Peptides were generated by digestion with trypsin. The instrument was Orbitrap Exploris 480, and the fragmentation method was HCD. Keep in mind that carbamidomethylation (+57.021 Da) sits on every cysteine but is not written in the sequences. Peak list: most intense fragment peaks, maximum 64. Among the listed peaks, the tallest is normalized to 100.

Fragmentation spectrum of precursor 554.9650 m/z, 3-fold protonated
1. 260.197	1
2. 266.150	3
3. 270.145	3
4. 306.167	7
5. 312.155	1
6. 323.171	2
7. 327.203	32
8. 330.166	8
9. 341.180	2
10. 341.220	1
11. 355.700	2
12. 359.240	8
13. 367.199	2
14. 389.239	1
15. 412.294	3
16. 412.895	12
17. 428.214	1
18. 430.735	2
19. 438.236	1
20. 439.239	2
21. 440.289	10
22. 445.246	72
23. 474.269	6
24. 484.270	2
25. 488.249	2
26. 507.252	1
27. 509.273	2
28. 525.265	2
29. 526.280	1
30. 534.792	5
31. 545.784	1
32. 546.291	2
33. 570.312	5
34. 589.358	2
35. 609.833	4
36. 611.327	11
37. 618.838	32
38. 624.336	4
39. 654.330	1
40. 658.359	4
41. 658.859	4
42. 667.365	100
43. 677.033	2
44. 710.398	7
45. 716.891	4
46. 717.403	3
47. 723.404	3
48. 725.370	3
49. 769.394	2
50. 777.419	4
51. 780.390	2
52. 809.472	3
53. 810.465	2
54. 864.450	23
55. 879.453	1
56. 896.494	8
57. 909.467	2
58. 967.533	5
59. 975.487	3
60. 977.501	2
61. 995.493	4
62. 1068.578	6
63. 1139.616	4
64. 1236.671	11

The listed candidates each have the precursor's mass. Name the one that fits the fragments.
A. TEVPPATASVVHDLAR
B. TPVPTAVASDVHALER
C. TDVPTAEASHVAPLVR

Answer: A, TEVPPATASVVHDLAR. The matched b and y ions number 17 for A, 0 for B and 0 for C.

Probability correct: 0.99
Explained peaks: 266.15: internal PPA, 270.15: internal PAT, 306.17: y5^2, 312.16: b3-H2O, 330.17: b3, 341.18: internal PATA, 355.70: y6^2, 359.24: y3, 367.20: internal PPAT, 428.21: internal PATAS, 438.24: internal PPATA, 445.25: y13^3, 474.27: y4, 484.27: y9^2, 525.27: internal PPATAS, 526.28: y10-NH3^2, 534.79: y10^2, 570.31: y11^2, 609.83: y12-H2O^2, 611.33: y5, 618.84: y12^2, 658.36: y13-H2O^2, 658.86: y13-H2O^2 13C, 667.37: y13^2, 710.40: y6, 896.49: y8, 967.53: y9, 1068.58: y10, 1139.62: y11, 1236.67: y12